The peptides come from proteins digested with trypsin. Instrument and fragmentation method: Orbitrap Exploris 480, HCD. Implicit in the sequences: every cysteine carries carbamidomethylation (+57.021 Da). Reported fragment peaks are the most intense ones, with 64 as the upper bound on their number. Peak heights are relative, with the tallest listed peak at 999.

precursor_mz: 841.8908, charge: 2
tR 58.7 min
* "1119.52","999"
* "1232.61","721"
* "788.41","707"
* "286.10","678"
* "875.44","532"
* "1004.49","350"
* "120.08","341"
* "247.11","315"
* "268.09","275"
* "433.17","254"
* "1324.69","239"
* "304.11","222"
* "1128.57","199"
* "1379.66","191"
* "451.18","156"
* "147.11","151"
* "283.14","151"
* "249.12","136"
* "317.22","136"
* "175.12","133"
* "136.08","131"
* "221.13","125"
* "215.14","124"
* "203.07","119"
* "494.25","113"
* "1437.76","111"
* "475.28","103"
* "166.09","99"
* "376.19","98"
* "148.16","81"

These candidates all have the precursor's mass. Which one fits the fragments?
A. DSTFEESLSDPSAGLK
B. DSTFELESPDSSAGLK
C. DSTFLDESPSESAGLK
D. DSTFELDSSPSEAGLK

DSTFLDESPSESAGLK, listed as C.

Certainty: confident
Fragment assignments: 147.11 (y1), 317.22 (y3), 475.28 (y5), 788.41 (y8), 875.44 (y9), 1004.49 (y10), 1119.52 (y11), 1232.61 (y12), 1379.66 (y13), 203.07 (b2), 304.11 (b3), 451.18 (b4), 286.10 (b3-H2O), 433.17 (b4-H2O), 221.13 (internal TF-CO), 249.12 (internal TF), 376.19 (internal FLD), 120.08 (immonium F)